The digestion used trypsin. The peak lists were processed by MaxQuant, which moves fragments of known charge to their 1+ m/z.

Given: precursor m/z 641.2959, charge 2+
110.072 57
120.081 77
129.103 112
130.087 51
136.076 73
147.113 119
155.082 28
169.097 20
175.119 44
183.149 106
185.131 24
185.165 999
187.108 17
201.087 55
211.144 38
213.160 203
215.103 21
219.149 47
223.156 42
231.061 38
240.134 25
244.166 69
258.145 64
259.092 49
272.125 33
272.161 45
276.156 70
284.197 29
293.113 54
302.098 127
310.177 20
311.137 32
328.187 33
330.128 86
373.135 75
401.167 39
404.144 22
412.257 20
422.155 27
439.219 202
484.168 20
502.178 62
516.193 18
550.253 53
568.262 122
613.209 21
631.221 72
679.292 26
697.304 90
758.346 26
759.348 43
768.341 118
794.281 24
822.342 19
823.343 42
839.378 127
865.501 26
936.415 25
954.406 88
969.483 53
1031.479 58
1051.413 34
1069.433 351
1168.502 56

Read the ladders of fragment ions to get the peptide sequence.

Precursor record: m/z 641.2959 | charge 2+ | neutral mass 1280.577 Da.

y series, reading in from the C-terminus, initial value water plus a proton (19.018):
y1 147.113: +128.095 = K
y2 276.156: +129.043 = E
y3 439.219: +163.063 = Y
y4 568.262: +129.043 = E
y5 697.304: +129.042 = E
y6 768.341: +71.037 = A
y7 839.378: +71.037 = A
y8 954.406: +115.028 = D
y9 1069.433: +115.027 = D
y10 1168.502: +99.069 = V
From the last y ion to the whole peptide (MH+): 113.08 = L/I

The b series is read from the N-terminus and starts from a proton (1.007):
b2 213.160: +212.153 = a gap that fits L/I + V (order open)
b3 328.187: +115.027 = D

Sequence matched: LVDDAAEEYEK (theoretical mass 1280.577 Da). These steps cannot tell L from I.

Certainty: secure, 99%
Assignments: y1-H2O = 129.103 | y1-NH3 = 130.087 | immonium Y = 136.076 | y1 = 147.113 | a2 = 185.165 | internal VD-CO = 187.108 | internal AE = 201.087 | b2 = 213.160 | internal VD = 215.103 | internal DD = 231.061 | y2-H2O = 258.145 | internal EE = 259.092 | internal AAE = 272.125 | y2 = 276.156 | internal EY = 293.113 | internal DDA = 302.098 | b3-H2O = 310.177 | b3 = 328.187 | internal VDD = 330.128 | internal DDAA = 373.135 | internal VDDA = 401.167 | internal EEY-H2O = 404.144 | internal EEY = 422.155 | y3 = 439.219 | y4-H2O = 550.253 | y4 = 568.262 | y5-H2O = 679.292 | y5 = 697.304 | y6 = 768.341 | y7 = 839.378 | y8 = 954.406 | y9-H2O = 1051.413 | y9 = 1069.433 | y10 = 1168.502